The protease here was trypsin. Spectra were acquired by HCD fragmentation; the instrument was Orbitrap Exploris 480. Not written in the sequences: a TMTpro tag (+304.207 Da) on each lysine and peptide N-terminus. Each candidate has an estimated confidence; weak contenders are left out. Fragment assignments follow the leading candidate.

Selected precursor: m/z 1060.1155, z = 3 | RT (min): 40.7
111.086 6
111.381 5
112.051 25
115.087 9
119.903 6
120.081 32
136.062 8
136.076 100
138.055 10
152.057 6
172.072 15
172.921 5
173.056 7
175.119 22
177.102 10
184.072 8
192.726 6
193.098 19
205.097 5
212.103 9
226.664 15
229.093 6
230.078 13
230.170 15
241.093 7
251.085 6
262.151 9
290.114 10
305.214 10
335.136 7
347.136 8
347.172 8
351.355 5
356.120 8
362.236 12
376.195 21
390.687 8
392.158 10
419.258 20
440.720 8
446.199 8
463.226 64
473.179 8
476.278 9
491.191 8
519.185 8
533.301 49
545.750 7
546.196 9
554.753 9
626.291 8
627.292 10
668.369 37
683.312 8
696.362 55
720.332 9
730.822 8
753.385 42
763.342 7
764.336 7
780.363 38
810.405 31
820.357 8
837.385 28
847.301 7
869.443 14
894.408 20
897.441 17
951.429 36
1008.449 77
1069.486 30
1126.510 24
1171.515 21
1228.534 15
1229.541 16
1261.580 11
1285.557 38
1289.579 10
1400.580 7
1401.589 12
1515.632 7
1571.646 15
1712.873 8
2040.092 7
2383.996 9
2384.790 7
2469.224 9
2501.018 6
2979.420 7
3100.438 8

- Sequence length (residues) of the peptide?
  Length: 33 residues.

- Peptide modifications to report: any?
  No, nothing to report.

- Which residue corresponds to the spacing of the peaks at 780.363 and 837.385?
  It works out to 57.022, which fits glycine (G) (residue mass 57.021).

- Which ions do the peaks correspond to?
    175.119 y1+
  262.151 y2+
  376.195 y4+
  463.226 y5+
  626.291 y6+
  683.312 y7+
  780.363 y8+
  390.687 y8++
  837.385 y9+
  894.408 y10+
  951.429 y11+
  1008.449 y12+
  1171.515 y13+
  1228.534 y14+
  1285.557 y15+
  1400.580 y16+
  1571.646 y18+
  362.236 b1+
  419.258 b2+
  476.278 b3+
  533.301 b4+
  696.362 b5+
  753.385 b6+
  810.405 b7+
  897.441 b8+
  1069.486 b10+
  1126.510 b11+
  1289.579 b12+
  446.199 y5-NH3+
  763.342 y8-NH3+
  820.357 y9-NH3+
  668.369 a5+
  869.443 a8+
  1261.580 a12+
  172.072 internal NG
  173.056 internal GD
  177.102 internal GF-CO
  205.097 internal GF
  212.103 internal GGP
  229.093 internal GGGG
  230.078 internal ND
  335.136 internal GYN
  392.158 internal GYNG
  120.081 F immonium
  136.076 Y immonium
  305.214 tag ion
  1229.541 y14+ M+1
  1401.589 y16+ M+1

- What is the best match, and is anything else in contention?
  GGGGYGGSGDGYNGFGNDGGYGGGGPGYSGGSR
Probability correct: 0.99

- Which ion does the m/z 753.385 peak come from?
  Peak m/z 753.385 -> b6+: the first 6 residues (GGGGYG), charge 1+.

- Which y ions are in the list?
  y1, y2, y4, y5, y6, y7, y8, y9, y10, y11, y12, y13, y14, y15, y16 and y18.

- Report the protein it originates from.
  Heterogeneous nuclear ribonucleoprotein A1 (HNRNPA1, P09651), residues 233 to 265.